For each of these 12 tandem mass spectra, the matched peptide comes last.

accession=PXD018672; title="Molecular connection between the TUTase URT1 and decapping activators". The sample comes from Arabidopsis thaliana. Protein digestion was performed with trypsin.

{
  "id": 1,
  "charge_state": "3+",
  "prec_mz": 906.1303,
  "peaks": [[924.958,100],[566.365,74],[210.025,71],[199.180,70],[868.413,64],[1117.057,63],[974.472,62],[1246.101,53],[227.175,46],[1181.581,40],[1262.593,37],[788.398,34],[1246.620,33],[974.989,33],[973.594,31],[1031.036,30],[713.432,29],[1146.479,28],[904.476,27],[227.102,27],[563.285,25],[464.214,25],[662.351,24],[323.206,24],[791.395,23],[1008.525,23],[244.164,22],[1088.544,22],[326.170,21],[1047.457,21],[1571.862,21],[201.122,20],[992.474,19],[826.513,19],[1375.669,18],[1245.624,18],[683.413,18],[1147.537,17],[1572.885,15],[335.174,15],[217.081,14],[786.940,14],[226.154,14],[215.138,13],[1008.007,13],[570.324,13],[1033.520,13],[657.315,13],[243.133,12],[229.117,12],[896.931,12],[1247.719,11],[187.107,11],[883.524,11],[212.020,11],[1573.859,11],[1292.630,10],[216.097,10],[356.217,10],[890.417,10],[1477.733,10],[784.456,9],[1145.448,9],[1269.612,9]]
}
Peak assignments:
335.174 → y3
464.214 → y4
563.285 → y5
662.351 → y6
791.395 → y7
904.476 → y8
1033.520 → y9
1262.593 → y11
1375.669 → y12
570.324 → b6
683.413 → b7
784.456 → b8
883.524 → b9
Possible sequences: {"VGKEGVITVADGNTLDNELEVVEGMK": "99%"}
Share of listed intensity explained: 16%
Observed mass: 2715.369 Da

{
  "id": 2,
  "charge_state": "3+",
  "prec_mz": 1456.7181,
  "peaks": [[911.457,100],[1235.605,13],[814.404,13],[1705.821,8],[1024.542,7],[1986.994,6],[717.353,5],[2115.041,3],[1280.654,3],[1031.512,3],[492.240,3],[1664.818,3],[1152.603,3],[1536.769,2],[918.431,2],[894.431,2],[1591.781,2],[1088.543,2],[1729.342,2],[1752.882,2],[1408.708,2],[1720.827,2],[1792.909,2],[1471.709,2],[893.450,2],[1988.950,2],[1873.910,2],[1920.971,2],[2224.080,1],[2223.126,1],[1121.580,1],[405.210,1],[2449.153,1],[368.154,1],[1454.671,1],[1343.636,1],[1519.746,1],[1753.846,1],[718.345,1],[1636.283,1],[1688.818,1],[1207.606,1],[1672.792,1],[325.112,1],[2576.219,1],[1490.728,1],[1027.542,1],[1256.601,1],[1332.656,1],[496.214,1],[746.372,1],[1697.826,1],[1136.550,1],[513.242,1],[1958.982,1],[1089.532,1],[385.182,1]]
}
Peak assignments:
405.210 → y3
492.240 → y4
717.353 → y6
814.404 → y7
911.457 → y8
1024.542 → y9
1152.603 → y10
1280.654 → y11
1408.708 → y12
1536.769 → y13
1664.818 → y14
1792.909 → y15
1920.971 → y16
918.431 → b8
1031.512 → b9
1088.543 → b10
1235.605 → b11
1332.656 → b12
1490.728 → b14
1591.781 → b15
1705.821 → b16
1873.910 → b18
1986.994 → b19
2115.041 → b20
2576.219 → b24
1672.792 → b30 2+
1729.342 → b31 2+
893.450 → y8-H2O
894.431 → y8-NH3
1519.746 → y13-NH3
1343.636 → b25-H2O 2+
1471.709 → b27-H2O 2+
1720.827 → b31-NH3 2+
1207.606 → a11
385.182 → int QQQ
513.242 → int QQQQ
Possible sequences: {"VSPEDAYRLGFPGTTNPAIQSM(ox)VQQQQQQQLPPPQSETR": "99%"}
Share of listed intensity explained: 89%
Observed mass: 4367.132 Da

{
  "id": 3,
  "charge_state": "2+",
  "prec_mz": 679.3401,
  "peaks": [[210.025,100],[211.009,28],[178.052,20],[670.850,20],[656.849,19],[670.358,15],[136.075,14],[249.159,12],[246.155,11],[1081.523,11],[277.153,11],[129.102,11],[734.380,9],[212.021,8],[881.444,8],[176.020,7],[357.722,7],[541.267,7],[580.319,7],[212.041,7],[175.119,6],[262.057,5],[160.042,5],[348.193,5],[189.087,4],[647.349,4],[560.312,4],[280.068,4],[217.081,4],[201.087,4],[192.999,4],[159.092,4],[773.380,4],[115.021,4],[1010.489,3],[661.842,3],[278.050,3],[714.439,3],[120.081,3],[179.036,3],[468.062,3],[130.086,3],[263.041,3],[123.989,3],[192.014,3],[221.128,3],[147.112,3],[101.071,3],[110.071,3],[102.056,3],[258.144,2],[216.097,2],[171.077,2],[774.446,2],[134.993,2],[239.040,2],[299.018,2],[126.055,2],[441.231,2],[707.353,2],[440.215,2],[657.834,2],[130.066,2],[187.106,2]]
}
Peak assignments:
147.112 → y1
560.312 → y5
647.349 → y6
734.380 → y7
881.444 → y8
441.231 → y8 2+
1010.489 → y9
1081.523 → y10
541.267 → y10 2+
277.153 → b2
348.193 → b3
129.102 → y1-H2O
130.086 → y1-NH3
249.159 → a2
216.097 → int SGA
102.056 → immonium E
120.081 → immonium F
136.075 → immonium Y
Possible sequences: {"YLAEFSSGAERK": "99%"}
Share of listed intensity explained: 25%
Observed mass: 1356.666 Da

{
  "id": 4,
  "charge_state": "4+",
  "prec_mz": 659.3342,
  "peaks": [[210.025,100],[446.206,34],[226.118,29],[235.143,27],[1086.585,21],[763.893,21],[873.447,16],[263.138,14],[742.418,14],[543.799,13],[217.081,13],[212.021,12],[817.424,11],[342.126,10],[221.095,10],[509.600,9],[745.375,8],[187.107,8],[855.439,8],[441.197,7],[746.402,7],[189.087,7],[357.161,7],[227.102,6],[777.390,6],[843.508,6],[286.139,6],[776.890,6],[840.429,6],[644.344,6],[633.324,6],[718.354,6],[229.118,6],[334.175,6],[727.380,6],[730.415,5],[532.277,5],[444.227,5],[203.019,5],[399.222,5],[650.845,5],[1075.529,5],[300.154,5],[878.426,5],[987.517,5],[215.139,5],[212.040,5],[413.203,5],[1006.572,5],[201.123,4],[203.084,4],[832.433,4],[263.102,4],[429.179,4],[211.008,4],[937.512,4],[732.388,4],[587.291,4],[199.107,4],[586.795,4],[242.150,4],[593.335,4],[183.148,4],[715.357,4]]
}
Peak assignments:
1086.585 → y9
543.799 → y9 2+
593.335 → y10 2+
650.845 → y11 2+
715.357 → y12 2+
763.893 → y13 2+
509.600 → y13 3+
878.426 → y15 2+
263.138 → b2
334.175 → b3
633.324 → b6
732.388 → b7
235.143 → a2
286.139 → int DAV
300.154 → int ALD
342.126 → int PED
399.222 → int LDAV
441.197 → int PEDV
Possible sequences: {"VYALDAVFDNPEDVPEDVKTNKR": "90%"}
Share of listed intensity explained: 28%
Observed mass: 2633.308 Da

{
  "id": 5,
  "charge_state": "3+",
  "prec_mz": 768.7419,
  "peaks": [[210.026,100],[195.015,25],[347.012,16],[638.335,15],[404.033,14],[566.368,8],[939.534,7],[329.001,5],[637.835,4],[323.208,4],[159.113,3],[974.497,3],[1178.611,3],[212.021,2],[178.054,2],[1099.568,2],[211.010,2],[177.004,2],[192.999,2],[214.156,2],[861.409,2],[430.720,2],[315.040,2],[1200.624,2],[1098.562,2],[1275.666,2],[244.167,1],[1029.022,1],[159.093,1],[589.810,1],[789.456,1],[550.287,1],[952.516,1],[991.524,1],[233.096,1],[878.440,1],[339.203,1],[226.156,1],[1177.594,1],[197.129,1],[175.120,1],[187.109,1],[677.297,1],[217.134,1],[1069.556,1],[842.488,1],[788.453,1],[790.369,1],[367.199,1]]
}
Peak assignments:
244.167 → y2
566.368 → y5
842.488 → y7
939.534 → y8
1099.568 → y9
550.287 → y9 2+
1200.624 → y10
878.440 → b8
991.524 → b9
226.156 → y2-H2O
339.203 → y6-H2O 2+
677.297 → b6-NH3
790.369 → b7-NH3
861.409 → b8-NH3
430.720 → b8-H2O 2+
974.497 → b9-NH3
214.156 → a2
Possible sequences: {"QIEDAHIAILTC(cam)PFEPPKPK": "90%"}
Share of listed intensity explained: 14%
Observed mass: 2303.204 Da

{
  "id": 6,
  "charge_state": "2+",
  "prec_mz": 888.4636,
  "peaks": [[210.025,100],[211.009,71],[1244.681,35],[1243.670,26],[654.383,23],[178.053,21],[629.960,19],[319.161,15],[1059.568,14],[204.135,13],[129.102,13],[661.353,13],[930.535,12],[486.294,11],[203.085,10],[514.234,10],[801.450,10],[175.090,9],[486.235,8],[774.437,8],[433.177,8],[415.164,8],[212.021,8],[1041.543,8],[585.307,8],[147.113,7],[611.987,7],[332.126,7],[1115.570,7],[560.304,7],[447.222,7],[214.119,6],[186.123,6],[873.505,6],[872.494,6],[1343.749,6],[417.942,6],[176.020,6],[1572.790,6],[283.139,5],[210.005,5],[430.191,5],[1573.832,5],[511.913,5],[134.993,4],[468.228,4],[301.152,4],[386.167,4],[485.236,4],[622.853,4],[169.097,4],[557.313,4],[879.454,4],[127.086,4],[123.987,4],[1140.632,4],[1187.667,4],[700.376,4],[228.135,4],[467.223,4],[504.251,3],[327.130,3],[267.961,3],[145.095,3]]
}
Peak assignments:
147.113 → y1
204.135 → y2
319.161 → y3
447.222 → y4
560.304 → y5
661.353 → y6
774.437 → y7
873.505 → y8
930.535 → y9
1059.568 → y10
1187.667 → y11
1244.681 → y12
622.853 → y12 2+
1343.749 → y13
1573.832 → y15
203.085 → b2
332.126 → b3
433.177 → b4
1115.570 → b11
1572.790 → b15
129.102 → y1-H2O
186.123 → y2-H2O
301.152 → y3-H2O
430.191 → y4-NH3
1041.543 → y10-H2O
415.164 → b4-H2O
514.234 → b5-H2O
175.090 → a2
879.454 → prec-H2O 2+
Possible sequences: {"AMETVGKEGVITIQDGK": "99%"}
Share of listed intensity explained: 39%
Observed mass: 1774.913 Da

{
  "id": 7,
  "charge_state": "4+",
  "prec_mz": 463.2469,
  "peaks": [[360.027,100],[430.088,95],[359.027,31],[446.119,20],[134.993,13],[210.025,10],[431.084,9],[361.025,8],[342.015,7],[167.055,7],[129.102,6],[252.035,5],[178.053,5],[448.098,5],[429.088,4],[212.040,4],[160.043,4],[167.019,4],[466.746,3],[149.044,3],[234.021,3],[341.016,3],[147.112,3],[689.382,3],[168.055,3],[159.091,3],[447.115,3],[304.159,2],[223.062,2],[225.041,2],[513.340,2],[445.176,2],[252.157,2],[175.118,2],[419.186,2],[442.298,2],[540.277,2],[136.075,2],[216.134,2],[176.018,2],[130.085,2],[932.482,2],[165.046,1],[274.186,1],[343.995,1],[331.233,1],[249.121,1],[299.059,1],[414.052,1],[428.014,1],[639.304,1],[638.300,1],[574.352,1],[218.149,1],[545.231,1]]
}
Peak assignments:
147.112 → y1
218.149 → y2
331.233 → y3
574.352 → y5
689.382 → y6
932.482 → y8
466.746 → y8 2+
540.277 → y9 2+
216.134 → b2
442.298 → b4
513.340 → b5
129.102 → y1-H2O
130.085 → y1-NH3
159.091 → immonium W
Possible sequences: {"SKILAEEFGWDKDLAK": "90%"}
Share of listed intensity explained: 8%
Observed mass: 1848.958 Da

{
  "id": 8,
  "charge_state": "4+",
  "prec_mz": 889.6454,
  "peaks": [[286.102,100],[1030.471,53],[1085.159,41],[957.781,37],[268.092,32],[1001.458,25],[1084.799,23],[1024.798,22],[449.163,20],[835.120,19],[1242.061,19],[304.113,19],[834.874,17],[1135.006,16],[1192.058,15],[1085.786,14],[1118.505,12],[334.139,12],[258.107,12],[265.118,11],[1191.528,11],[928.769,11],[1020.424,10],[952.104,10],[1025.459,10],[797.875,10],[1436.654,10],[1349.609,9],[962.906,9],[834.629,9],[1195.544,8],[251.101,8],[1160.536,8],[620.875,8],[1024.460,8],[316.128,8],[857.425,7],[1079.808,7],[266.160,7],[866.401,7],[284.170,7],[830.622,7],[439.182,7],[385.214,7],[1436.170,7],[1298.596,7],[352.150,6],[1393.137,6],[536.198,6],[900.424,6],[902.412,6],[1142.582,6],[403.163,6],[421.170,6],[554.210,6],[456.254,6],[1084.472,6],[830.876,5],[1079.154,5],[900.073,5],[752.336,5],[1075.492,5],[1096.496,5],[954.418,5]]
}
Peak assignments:
284.170 → y2
385.214 → y3
456.254 → y4
752.336 → y12 2+
962.906 → y15 2+
1020.424 → y16 2+
1084.472 → y17 2+
1135.006 → y18 2+
1191.528 → y19 2+
1242.061 → y20 2+
1298.596 → y21 2+
928.769 → y23 3+
1436.170 → y24 2+
957.781 → y24 3+
1001.458 → y25 3+
1030.471 → y26 3+
1118.505 → y28 3+
304.113 → b3
554.210 → b5
266.160 → y2-H2O
954.418 → y15-NH3 2+
1075.492 → y17-H2O 2+
286.102 → b3-H2O
449.163 → b4-H2O
536.198 → b5-H2O
1096.496 → b19-NH3 2+
251.101 → int YS
265.118 → int TY
334.139 → int STY-H2O
352.150 → int STY
439.182 → int STYS
Possible sequences: {"DSTYSMSSTLTLTKDEYERHNSYTC(cam)EATHK": "99%"}
Share of listed intensity explained: 56%
Observed mass: 3554.552 Da

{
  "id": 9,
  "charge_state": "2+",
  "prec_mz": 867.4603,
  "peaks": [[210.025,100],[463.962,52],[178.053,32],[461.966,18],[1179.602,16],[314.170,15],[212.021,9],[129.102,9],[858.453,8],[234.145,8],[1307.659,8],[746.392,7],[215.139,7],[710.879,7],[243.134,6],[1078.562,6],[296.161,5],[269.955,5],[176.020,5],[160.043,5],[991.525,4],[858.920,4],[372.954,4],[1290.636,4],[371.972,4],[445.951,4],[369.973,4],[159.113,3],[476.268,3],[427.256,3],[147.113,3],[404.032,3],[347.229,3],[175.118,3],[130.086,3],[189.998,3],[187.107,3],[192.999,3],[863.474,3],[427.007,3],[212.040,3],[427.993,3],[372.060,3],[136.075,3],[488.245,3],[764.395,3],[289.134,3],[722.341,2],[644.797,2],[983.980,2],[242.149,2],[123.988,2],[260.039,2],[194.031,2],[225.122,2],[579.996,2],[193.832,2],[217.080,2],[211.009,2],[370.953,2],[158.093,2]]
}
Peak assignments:
147.113 → y1
234.145 → y2
347.229 → y3
476.268 → y4
764.395 → y6
863.474 → y7
991.525 → y8
1078.562 → y9
1179.602 → y10
1307.659 → y11
710.879 → y12 2+
746.392 → y13 2+
243.134 → b2
314.170 → b3
427.256 → b4
129.102 → y1-H2O
130.086 → y1-NH3
1290.636 → y11-NH3
225.122 → b2-H2O
296.161 → b3-H2O
215.139 → a2
858.453 → prec-H2O 2+
Possible sequences: {"ELALQTSQVC(cam)KELSK": "99%"}
Share of listed intensity explained: 30%
Observed mass: 1732.906 Da

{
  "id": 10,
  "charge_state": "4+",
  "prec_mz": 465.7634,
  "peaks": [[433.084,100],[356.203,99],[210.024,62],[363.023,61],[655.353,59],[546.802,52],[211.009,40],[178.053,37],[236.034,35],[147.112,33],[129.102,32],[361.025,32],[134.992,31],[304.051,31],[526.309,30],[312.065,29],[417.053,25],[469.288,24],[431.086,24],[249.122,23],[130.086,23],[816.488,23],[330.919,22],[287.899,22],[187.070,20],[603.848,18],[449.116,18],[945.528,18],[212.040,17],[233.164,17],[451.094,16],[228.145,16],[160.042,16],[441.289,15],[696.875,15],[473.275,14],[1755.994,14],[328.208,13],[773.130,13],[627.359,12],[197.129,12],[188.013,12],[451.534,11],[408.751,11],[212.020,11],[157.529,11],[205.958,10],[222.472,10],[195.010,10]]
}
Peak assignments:
147.112 → y1
816.488 → y7
408.751 → y7 2+
945.528 → y8
473.275 → y8 2+
546.802 → y9 2+
228.145 → b2
356.203 → b3
469.288 → b4
526.309 → b5
655.353 → b6
129.102 → y1-H2O
130.086 → y1-NH3
328.208 → a3
441.289 → a4
627.359 → a6
Possible sequences: {"RAQLGEIFELDRATLK": "99%"}
Share of listed intensity explained: 37%
From protein: Photosystem II CP47 reaction center protein (psbB, P56777)
Protein positions: 423-438
Taxon: Arabidopsis thaliana
Observed mass: 1859.024 Da

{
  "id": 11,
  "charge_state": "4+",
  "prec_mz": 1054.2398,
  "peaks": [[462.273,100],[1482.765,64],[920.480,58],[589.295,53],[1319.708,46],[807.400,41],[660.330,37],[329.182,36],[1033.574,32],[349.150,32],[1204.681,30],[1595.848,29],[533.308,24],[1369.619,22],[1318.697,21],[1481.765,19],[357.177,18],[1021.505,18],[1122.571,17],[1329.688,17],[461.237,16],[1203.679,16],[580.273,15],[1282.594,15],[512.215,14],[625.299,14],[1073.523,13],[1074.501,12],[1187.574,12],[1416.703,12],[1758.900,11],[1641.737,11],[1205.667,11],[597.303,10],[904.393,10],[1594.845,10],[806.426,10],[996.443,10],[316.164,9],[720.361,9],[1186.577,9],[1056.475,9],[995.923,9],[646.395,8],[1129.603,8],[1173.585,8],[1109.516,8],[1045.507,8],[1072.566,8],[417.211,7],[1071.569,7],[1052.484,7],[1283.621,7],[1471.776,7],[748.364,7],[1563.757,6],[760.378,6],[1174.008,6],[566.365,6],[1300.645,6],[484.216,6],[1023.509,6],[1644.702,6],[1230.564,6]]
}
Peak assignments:
462.273 → y4
533.308 → y5
646.395 → y6
806.426 → y7
920.480 → y8
1021.505 → y9
1122.571 → y10
1282.594 → y11
1369.619 → y12
1641.737 → y15
357.177 → b4
1174.008 → b22 2+
1230.564 → b23 2+
329.182 → a4
316.164 → int APF
461.237 → int PTYV
Possible sequences: {"GADIPTYVMGVNEQDYGHDVANIISNASC(cam)TTNC(cam)LAPFAK": "90%"}
Share of listed intensity explained: 33%
Observed mass: 4212.930 Da

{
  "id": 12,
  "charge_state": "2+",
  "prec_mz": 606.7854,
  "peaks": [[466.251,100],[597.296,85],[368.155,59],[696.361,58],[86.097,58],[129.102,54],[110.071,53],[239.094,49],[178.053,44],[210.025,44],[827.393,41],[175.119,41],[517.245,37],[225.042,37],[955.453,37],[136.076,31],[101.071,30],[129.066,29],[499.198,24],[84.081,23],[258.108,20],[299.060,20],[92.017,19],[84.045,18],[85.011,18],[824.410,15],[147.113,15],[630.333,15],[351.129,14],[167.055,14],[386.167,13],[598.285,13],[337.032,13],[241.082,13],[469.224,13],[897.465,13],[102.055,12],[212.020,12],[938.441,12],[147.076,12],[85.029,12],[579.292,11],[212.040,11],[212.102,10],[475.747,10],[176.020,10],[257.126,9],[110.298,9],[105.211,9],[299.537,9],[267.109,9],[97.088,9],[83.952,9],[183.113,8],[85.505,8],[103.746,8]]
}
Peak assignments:
175.119 → y1
466.251 → y4
597.296 → y5
696.361 → y6
827.393 → y7
955.453 → y8
258.108 → b2
386.167 → b3
938.441 → y8-NH3
241.082 → b2-NH3
368.155 → b3-H2O
499.198 → b4-H2O
102.055 → a1
257.126 → int QQ
84.045 → immonium E-H2O
101.071 → immonium Q
110.071 → immonium H
Possible sequences: {"EQQMVMPGHR": "99%"}
Share of listed intensity explained: 45%
Observed mass: 1211.556 Da